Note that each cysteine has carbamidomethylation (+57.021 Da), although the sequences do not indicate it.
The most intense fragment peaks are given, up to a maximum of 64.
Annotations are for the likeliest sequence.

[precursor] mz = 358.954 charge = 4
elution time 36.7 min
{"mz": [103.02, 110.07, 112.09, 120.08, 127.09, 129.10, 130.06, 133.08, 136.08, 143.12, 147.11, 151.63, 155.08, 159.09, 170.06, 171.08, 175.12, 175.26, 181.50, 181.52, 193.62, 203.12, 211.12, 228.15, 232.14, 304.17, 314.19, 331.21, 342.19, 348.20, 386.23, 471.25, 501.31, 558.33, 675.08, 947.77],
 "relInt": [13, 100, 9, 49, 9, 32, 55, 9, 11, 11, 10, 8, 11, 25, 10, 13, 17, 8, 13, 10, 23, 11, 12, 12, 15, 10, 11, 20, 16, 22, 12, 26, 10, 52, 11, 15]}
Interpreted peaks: 175.12 (y1) | 232.14 (y2) | 331.21 (y3) | 558.33 (y6) | 348.20 (y7^2) | 228.15 (b2) | 471.25 (b4) | 211.12 (b2-17) | 386.23 (a3) | 127.09 (internal GP-28) | 155.08 (internal GP) | 110.07 (Imm-H) | 112.09 (Imm-R-17) | 159.09 (Imm-W)
Best candidate: RAWGPGLHGGIVGR
Conf.: 99%
Molecular formula: C64H101N23O15
Monoisotopic mass: 1431.7847 Da
Share of listed intensity explained: 49%
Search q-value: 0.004
From protein: Filamin-B (Flnb, Q80X90)
Residues: 553-566
Observed mass: 1431.787 Da
Specificity: one end was not made by the enzyme

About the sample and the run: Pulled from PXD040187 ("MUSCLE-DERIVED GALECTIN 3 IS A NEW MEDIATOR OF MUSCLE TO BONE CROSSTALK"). In terms of species, the sample is from Mus musculus. Peptides were generated by digestion with trypsin. Note that the instrument was Q Exactive.